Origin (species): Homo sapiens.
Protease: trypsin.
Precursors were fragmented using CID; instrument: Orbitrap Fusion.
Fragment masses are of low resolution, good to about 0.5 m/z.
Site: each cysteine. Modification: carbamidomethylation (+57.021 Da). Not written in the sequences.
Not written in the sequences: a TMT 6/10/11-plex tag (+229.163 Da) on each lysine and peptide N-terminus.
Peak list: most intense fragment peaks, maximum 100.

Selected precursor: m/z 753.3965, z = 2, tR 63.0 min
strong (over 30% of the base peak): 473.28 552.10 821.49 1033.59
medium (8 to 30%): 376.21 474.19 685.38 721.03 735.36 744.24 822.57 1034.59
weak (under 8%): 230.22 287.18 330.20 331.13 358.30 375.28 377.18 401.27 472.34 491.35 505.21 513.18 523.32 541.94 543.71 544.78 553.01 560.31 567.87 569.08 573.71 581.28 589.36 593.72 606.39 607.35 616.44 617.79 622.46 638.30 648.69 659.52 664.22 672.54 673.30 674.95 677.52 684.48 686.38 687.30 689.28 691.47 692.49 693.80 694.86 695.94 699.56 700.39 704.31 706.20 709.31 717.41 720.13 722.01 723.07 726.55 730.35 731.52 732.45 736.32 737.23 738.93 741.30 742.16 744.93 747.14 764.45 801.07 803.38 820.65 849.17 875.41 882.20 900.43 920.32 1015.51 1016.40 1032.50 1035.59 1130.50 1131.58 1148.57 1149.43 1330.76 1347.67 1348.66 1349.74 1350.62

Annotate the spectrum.
| m/z | ion |
|---|---|
| 287.18 | b1 |
| 330.20 | a2 |
| 376.21 | y1 |
| 377.18 | y1 isotope |
| 473.28 | b3 |
| 474.19 | b3 isotope |
| 505.21 | y2 |
| 606.39 | y3 |
| 607.35 | y3 isotope |
| 677.52 | y4 |
| 685.38 | b5 |
| 686.38 | b5 isotope |
| 744.24 | precursor-H2O++ |
| 764.45 | y5 |
| 821.49 | y6 |
| 822.57 | y6 isotope |
| 1015.51 | y8-H2O |
| 1016.40 | y8-H2O isotope |
| 1033.59 | y8 |
| 1034.59 | y8 isotope |
| 1130.50 | b10 |
| 1148.57 | y9 |
| 1149.43 | y9 isotope |

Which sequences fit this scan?
1. GADPDGSATEK	99%

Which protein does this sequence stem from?
BCL-6 corepressor-like protein 1 (BCORL1, Q5H9F3), residues 73 to 83.